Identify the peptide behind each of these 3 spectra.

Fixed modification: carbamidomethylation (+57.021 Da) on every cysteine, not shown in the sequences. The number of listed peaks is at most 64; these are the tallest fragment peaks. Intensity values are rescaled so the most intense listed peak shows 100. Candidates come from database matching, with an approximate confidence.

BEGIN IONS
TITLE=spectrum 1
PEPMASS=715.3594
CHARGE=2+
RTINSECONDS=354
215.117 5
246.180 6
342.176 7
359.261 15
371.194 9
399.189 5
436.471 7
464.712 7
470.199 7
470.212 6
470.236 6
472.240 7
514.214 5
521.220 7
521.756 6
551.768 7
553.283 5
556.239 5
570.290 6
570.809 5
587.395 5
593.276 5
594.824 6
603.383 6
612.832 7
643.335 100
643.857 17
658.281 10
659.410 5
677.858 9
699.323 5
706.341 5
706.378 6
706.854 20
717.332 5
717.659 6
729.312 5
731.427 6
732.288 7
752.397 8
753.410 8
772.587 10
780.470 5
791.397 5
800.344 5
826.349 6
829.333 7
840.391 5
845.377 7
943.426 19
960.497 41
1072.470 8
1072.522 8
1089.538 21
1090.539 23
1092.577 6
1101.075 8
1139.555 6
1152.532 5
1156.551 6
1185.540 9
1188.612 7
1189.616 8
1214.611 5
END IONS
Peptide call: GSPVEDNEKDLVK (99%)
Molecular formula: C60H100N16O24; Precursor mass error: -3.8 ppm
Fragment matches: 246.18: y2, 359.26: y3, 472.24: y8-NH3(2+), 643.34: y11(2+), 731.43: y6, 960.50: y8, 1089.54: y9, 1090.54: y9 M+1, 1188.61: y10, 1189.62: y10 M+1

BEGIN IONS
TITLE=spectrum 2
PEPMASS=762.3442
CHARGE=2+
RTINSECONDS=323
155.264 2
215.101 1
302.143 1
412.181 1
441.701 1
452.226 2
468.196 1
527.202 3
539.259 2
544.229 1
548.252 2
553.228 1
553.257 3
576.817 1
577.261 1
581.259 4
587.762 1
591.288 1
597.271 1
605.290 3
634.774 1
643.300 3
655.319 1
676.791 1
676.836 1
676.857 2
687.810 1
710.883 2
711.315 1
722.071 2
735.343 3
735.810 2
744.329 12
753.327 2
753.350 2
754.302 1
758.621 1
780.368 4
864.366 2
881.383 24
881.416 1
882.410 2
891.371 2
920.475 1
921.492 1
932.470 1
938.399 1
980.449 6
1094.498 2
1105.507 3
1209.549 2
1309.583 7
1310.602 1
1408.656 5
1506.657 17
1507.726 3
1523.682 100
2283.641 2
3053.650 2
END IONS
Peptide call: DVTNNVHYENYR (99%)
Molecular formula: C65H94N20O23; Precursor mass error: -4.1 ppm
Fragment matches: 215.10: b2, 412.18: b4-H2O, 452.23: y3, 527.20: b5-NH3, 544.23: b5, 581.26: y4, 643.30: b6, 744.33: y5, 753.35: precursor-H2O(2+), 780.37: b7, 864.37: y6-NH3, 881.38: y6, 980.45: y7, 1094.50: y8, 1309.58: y10, 1408.66: y11, 1523.68: precursor

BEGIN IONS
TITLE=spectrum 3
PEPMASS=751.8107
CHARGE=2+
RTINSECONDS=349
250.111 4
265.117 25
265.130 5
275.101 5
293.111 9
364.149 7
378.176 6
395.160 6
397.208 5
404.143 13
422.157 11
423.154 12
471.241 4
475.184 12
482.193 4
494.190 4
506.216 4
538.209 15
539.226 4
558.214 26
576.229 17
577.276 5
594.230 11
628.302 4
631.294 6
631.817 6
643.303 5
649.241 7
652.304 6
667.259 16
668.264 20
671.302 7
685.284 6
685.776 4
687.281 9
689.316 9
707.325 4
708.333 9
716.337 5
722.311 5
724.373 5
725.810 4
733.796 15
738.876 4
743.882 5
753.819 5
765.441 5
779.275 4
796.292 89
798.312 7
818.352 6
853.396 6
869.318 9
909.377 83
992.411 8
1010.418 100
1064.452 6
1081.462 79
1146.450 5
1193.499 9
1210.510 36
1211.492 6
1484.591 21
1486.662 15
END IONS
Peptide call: EYEATLEECCAK (99%)
Molecular formula: C61H95N15O25S2; Precursor mass error: +0.2 ppm
Fragment matches: 265.12: a2, 275.10: b2-H2O, 293.11: b2, 364.15: int YEA, 378.18: y3, 404.14: b3-H2O, 422.16: b3, 475.18: b4-H2O, 538.21: y4, 576.23: b5-H2O, 594.23: b5, 649.24: y5-H2O, 667.26: y5, 687.28: y11(2+), 689.32: b6-H2O, 707.33: b6, 779.28: y6-NH3, 796.29: y6, 818.35: b7-H2O, 909.38: y7, 992.41: y8-H2O, 1010.42: y8, 1064.45: y9-NH3, 1081.46: y9, 1193.50: y10-NH3, 1210.51: y10

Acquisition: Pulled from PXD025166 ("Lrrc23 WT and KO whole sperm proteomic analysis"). Source organism: Mus musculus. For digestion, trypsin was used. Data acquired on timsTOF Pro.